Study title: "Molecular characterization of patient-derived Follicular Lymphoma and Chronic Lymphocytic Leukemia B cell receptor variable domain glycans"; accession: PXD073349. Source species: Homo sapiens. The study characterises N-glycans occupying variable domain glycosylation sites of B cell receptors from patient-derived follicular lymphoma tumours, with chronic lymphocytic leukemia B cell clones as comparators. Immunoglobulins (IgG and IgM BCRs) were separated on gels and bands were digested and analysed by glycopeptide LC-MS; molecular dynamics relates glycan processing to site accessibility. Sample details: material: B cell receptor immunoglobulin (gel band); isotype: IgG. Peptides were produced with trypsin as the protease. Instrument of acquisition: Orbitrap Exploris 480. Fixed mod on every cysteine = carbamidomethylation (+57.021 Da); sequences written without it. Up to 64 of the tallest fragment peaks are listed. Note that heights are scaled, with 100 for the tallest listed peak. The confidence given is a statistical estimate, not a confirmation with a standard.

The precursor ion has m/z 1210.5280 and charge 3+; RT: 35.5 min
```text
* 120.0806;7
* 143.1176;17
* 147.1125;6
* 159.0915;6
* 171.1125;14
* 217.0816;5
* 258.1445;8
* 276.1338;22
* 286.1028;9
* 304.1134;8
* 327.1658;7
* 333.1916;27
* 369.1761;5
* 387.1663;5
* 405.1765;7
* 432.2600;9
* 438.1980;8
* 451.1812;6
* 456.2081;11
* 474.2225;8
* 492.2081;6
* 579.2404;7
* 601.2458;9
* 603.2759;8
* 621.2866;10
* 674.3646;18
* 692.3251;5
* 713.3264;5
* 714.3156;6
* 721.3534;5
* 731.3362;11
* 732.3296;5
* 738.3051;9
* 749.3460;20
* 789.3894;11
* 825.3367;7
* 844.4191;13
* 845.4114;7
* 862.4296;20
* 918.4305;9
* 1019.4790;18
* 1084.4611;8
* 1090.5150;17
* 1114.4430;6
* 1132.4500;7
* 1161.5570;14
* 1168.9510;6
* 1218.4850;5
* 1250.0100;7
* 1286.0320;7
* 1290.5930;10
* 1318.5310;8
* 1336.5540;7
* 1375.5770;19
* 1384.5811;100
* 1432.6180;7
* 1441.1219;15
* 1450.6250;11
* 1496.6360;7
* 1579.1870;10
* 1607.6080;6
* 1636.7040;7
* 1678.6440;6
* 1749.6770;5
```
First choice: GLSSEFQIPTASEDHSGSYWCEAATEDNQVWK - 99%
Theoretical neutral mass: 3628.5689 Da; Error: -1.8 ppm; Organism: Homo sapiens; Neutral mass: 3628.562 Da
Peaks accounted for: 120.0806 = Imm-F, 143.1176 = a2, 147.1125 = y1, 159.0915 = Imm-W, 171.1125 = b2, 217.0816 = SE internal, 258.1445 = b3, 276.1338 = FQ internal, 286.1028 = SSE-H2O internal, 304.1134 = SSE internal, 327.1658 = b4-H2O, 333.1916 = y2, 387.1663 = EFQ-H2O internal, 405.1765 = EFQ internal, 432.2600 = y3, 451.1812 = SSEF internal, 456.2081 = b5-H2O, 474.2225 = b5, 492.2081 = SEFQ internal, 601.2458 = PTASED internal, 603.2759 = b6-H2O, 621.2866 = b6, 674.3646 = y5, 721.3534 = a7, 731.3362 = b7-H2O, 749.3460 = b7, 789.3894 = y6, 844.4191 = b8-H2O, 862.4296 = b8, 918.4305 = y7, 1019.4790 = y8, 1084.4611 = y18²⁺, 1090.5150 = y9, 1161.5570 = y10, 1250.0100 = y21²⁺, 1290.5930 = y11, 1375.5770 = y24-H2O²⁺, 1384.5811 = y24²⁺, 1432.6180 = y12-H2O, 1441.1219 = y25²⁺, 1450.6250 = y12, 1496.6360 = y26-NH3²⁺, 1636.7040 = y13